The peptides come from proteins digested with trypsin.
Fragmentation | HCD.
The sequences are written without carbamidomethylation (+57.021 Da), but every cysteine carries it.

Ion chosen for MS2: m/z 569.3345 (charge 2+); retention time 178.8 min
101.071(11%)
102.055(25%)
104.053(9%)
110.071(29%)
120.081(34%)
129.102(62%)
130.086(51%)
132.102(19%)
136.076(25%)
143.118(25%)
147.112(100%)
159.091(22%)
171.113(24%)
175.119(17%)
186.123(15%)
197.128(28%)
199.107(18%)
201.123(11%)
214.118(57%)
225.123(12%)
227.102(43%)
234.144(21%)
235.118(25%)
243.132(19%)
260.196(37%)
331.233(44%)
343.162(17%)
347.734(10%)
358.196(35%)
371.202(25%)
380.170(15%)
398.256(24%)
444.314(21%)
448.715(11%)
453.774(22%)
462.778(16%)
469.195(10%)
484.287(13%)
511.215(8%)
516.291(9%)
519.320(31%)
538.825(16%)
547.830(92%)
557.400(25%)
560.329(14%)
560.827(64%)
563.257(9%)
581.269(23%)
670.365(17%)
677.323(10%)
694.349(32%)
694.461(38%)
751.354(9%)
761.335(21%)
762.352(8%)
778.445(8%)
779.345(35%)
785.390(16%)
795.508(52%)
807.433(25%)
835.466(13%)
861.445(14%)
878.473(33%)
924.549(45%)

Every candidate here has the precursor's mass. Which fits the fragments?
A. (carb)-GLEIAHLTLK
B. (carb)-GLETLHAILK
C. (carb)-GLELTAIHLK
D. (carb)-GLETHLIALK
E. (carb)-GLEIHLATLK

D, sequence (carb)-GLETHLIALK.

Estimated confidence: 99%
Ion assignments: 102.055 -> E immonium | 110.071 -> H immonium | 129.102 -> y1-H2O | 130.086 -> y1-NH3 | 147.112 -> y1 | 186.123 -> a2 | 214.118 -> b2 | 225.123 -> int(LE-H2O) | 243.132 -> int(LE) | 260.196 -> y2 | 331.233 -> y3 | 343.162 -> b3 | 347.734 -> y6(2+) | 398.256 -> y7(2+) | 444.314 -> y4 | 453.774 -> y8-H2O(2+) | 462.778 -> y8(2+) | 519.320 -> y9(2+) | 557.400 -> y5 | 560.329 -> precursor-H2O(2+) | 563.257 -> b5-H2O | 581.269 -> b5 | 694.349 -> b6 | 694.461 -> y6 | 795.508 -> y7 | 807.433 -> b7 | 878.473 -> b8 | 924.549 -> y8